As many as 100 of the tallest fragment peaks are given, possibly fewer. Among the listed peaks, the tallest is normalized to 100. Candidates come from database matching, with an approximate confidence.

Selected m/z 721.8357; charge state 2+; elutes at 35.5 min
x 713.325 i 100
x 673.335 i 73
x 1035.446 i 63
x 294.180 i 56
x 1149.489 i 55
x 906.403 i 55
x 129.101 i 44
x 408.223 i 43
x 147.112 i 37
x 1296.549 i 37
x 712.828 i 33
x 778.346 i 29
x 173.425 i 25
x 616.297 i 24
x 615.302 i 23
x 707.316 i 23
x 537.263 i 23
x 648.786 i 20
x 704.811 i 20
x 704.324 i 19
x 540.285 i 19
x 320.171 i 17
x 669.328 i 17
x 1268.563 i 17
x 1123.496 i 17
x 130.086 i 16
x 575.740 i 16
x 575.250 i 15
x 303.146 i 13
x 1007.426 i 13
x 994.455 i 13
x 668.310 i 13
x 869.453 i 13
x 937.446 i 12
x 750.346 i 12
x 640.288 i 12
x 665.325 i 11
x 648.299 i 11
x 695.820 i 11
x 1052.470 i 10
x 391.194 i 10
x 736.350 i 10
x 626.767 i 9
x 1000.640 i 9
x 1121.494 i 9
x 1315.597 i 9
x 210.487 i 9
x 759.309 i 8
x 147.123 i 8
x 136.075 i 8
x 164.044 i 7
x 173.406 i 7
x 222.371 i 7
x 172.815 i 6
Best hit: YREGSNAQENFK - very high, 99%
Modifications: none
Elemental formula: C61H91N19O22
Calculated mass: 1441.6586 Da
Backbone bonds with an ion: 9 of 11
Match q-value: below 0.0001
Species: Enterocloster hominis
Stretches of unproven order: Y1-R2, S5-N6
Fragment assignments:
y1: 147.11
y2: 294.18
y3: 408.22
y4: 537.26
y5: 665.33
y6: 736.35
y8: 937.45
y9: 994.46
y10: 1123.50
b2: 320.17
b6: 707.32
b7: 778.35
b8: 906.40
b9: 1035.45
b10: 1149.49
b10++: 575.25
b11: 1296.55
b11++: 648.79
y1-H2O: 129.10
y1-NH3: 130.09
y3-NH3: 391.19
y5-NH3: 648.30
b2-NH3: 303.15
a7: 750.35
a10: 1121.49
a11: 1268.56
precursor-H2O++: 712.83
precursor-NH3++: 713.33
imm(Y): 136.08

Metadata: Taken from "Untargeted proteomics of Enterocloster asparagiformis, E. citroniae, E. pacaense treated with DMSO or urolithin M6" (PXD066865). The sample: material: cell lysate; treatment: vehicle (DMSO); time: 4 h. Protein digestion was performed with trypsin. Mass spectrometer used: Orbitrap Fusion.